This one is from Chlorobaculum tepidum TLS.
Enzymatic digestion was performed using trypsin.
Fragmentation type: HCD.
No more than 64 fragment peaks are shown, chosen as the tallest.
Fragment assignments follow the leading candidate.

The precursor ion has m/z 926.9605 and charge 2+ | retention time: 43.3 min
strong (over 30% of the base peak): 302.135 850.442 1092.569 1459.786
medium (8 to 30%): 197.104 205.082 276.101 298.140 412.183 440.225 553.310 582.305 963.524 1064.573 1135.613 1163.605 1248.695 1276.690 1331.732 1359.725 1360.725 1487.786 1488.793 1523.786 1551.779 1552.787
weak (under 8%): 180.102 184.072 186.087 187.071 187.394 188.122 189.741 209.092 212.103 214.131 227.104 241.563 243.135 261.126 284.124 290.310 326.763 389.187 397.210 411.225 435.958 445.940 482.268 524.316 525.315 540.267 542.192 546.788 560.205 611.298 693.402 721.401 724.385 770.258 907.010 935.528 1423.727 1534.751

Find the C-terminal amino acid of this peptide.
E, that is, glutamate.

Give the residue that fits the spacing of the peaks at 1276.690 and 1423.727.
The gap comes to 147.037. The residue that fits is methionine (M) with oxidation, residue mass 147.035.

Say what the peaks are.
302.135 → y3
850.442 → b8
1092.569 → b10
1248.695 → a12
1163.605 → b11
553.310 → b5
440.225 → b4
1276.690 → b12
1488.793 → b14-CH4SO M+1
205.082 → y2
1487.786 → b14-CH4SO
276.101 → M(+15.99)Q internal
412.183 → y4-H2O
1552.787 → b14 M+1
1523.786 → a14
1135.613 → a11
1360.725 → b13-CH4SO M+1
1551.779 → b14
1064.573 → a10
298.140 → PAE internal
197.104 → b2-NH3
582.305 → b11²⁺
1359.725 → b13-CH4SO
963.524 → b9
546.788 → b10²⁺
389.187 → LM(+15.99)Q internal
1423.727 → b13
187.071 → y2-H2O
214.131 → b2
525.315 → a5
540.267 → PAELE internal
261.126 → LM(+15.99) internal
721.401 → b7
693.402 → a7
209.092 → PE-H2O internal
284.124 → y3-H2O
1534.751 → b14-NH3
482.268 → b9²⁺
411.225 → EIPA internal
243.135 → EI internal
560.205 → y5-NH3
935.528 → a9
227.104 → PE internal

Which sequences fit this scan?
GRPEIPAELEALM(+15.99)QPGE
Est. probability: 99%
Alternative assignments: none

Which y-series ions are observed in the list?
y2 and y3.

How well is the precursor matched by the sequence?
Compared with the calculated m/z (926.9591), the error amounts to +1.5 ppm.

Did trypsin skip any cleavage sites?
None present.